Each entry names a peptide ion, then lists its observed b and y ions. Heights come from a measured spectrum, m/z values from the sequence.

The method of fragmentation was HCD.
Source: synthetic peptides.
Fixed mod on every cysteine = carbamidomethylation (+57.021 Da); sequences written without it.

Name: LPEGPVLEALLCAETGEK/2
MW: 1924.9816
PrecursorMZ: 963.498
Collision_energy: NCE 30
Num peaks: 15
147.113 22 y1
211.144 28 b2
333.177 19 y3
340.187 19 b3
397.208 19 b4
434.225 35 y4
593.329 32 b6
794.335 25 y7
835.456 20 b8
906.956 100 y17++
1019.577 19 b10
1091.540 50 y10
1220.583 62 y11
1333.667 44 y12
1715.852 20 y16

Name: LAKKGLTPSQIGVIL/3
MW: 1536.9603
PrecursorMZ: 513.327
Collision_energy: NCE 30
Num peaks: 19
132.102 60 y1
185.128 9 b2
245.186 43 y2
405.266 1 b8++
441.318 1 b4
448.782 1 b9++
498.340 1 b5
512.811 43 b10++
569.353 17 b11++
597.864 100 b12++
611.424 5 b6
647.398 86 b13++
703.940 11 b14++
712.472 14 b7
896.556 1 b9
1024.615 5 b10
1137.699 1 b11
1194.720 5 b12
1293.789 3 b13

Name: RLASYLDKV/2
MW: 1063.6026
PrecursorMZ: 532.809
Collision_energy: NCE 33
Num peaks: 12
118.086 3 y1
246.181 19 y2
341.230 3 b3
352.708 2 b6++
361.208 6 y3
428.262 6 b4
474.269 2 b8++
591.325 33 b5
704.409 44 b6
724.388 1 y6
819.436 100 b7
947.531 7 b8

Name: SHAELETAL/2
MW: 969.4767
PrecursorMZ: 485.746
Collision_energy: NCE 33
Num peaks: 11
132.102 100 y1
203.139 43 y2
225.098 50 b2
296.135 37 b3
304.187 2 y3
384.680 3 b7++
425.178 70 b4
538.262 71 b5
667.305 64 b6
768.352 39 b7
839.389 18 b8

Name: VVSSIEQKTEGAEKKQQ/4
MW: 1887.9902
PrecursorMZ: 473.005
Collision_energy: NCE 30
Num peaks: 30
147.076 24 y1
199.144 26 b2
266.166 2 y4++
275.135 3 y2
286.176 1 b3
330.687 1 y5++
366.206 3 y6++
394.717 13 y7++
403.230 7 y3
425.561 1 y11+++
459.238 3 y8++
468.576 3 y12+++
506.270 26 y13+++
509.762 7 y9++
531.325 7 y4
535.281 25 y14+++
564.292 100 y15+++
573.809 15 y10++
597.315 17 y16+++
637.839 22 y11++
660.367 6 y5
702.360 54 y12++
731.405 2 y6
758.902 29 y13++
788.426 9 y7
802.418 19 y14++
845.934 15 y15++
917.469 2 y8
1018.516 5 y9
1146.611 2 y10

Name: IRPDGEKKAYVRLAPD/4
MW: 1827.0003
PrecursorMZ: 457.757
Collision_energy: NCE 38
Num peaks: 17
134.045 18 y1
231.098 100 y2
270.192 18 b2
462.767 20 b8++
471.937 75 b12+++
482.272 51 b4
498.285 19 b9++
509.632 32 b13+++
533.311 66 b14+++
539.294 14 b5
571.320 9 y5
629.351 7 b11++
668.336 48 b6
670.388 4 y6
707.402 6 b12++
763.944 4 b13++
796.431 35 b7

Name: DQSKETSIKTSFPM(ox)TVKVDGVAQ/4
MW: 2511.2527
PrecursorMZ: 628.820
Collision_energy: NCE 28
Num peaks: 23
147.076 100 y1
218.114 37 y2
230.114 1 b4++
244.093 9 b2
331.125 2 b3
445.217 1 b8++
559.788 3 b10++
603.304 2 b11++
676.838 8 b12++
713.693 6 b19+++
716.394 2 y7
725.365 4 b13++
732.700 5 b20+++
757.063 19 y21+++
765.723 5 b21+++
789.402 7 b22+++
812.424 4 y15++
889.426 9 b8
898.940 9 b16++
962.988 3 b17++
963.006 3 y18++
1012.522 4 b18++
1070.036 3 b19++

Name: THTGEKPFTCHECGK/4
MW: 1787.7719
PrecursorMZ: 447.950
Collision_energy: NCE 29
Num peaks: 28
147.113 14 y1
204.134 11 y2
239.114 70 b2
315.637 4 y5++
327.664 3 b6++
340.162 13 b3
364.165 22 y3
379.160 61 y9+++
395.652 5 y6++
397.183 7 b4
421.858 4 y10+++
446.176 16 y7++
483.880 14 y12+++
493.208 24 y4
517.562 64 y13+++
519.710 34 y8++
526.226 21 b5
548.229 10 b14+++
563.249 12 y14+++
568.237 100 y9++
630.266 18 y5
632.284 9 y10++
654.321 10 b6
725.316 8 y12++
790.297 9 y6
891.345 19 y7
1038.413 5 y8
1135.466 5 y9

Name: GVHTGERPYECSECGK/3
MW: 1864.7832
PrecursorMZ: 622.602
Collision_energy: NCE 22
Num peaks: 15
157.097 2 b2
204.134 2 y2
294.156 31 b3
364.165 3 y3
369.188 2 b7++
395.204 14 b4
643.783 2 b11++
707.790 6 y11++
736.301 50 y12++
740.270 2 y6
751.820 8 b13++
786.825 100 y13++
831.835 6 b14++
855.354 22 y14++
860.346 6 b15++

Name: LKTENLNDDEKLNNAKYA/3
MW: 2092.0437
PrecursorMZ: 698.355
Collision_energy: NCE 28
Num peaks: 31
242.186 45 b2
253.118 59 y2
343.234 9 b3
381.213 15 y3
452.250 6 y4
461.261 7 y8++
472.277 4 b4
522.254 2 b9++
525.783 17 y9++
566.293 4 y5
583.296 9 y10++
586.320 5 b5
640.810 2 y11++
680.336 15 y6
699.404 5 b6
707.365 9 b12++
754.373 4 y13++
764.386 6 b13++
793.420 16 y7
811.394 15 y14++
813.446 4 b7
821.408 8 b14++
856.926 27 b15++
875.916 15 y15++
920.974 55 b16++
926.440 100 y16++
928.473 7 b8
990.487 4 y17++
1043.500 13 b9
1050.558 3 y9
1172.543 9 b10

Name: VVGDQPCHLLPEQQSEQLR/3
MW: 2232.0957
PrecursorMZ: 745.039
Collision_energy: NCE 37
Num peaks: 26
175.119 21 y1
199.144 27 b2
256.166 4 b3
288.203 5 y2
371.193 4 b4
416.262 11 y3
499.251 3 b5
545.304 7 y4
557.778 10 y9++
614.320 4 y10++
632.336 26 y5
739.392 3 y12++
760.395 17 y6
819.407 2 y13++
867.933 4 y14++
888.453 24 y7
893.393 9 b8
1006.477 7 b9
1017.496 11 y8
1017.987 5 y17++
1114.549 100 y9
1119.562 6 b10
1227.633 29 y10
1340.717 15 y11
1477.776 5 y12
1637.806 4 y13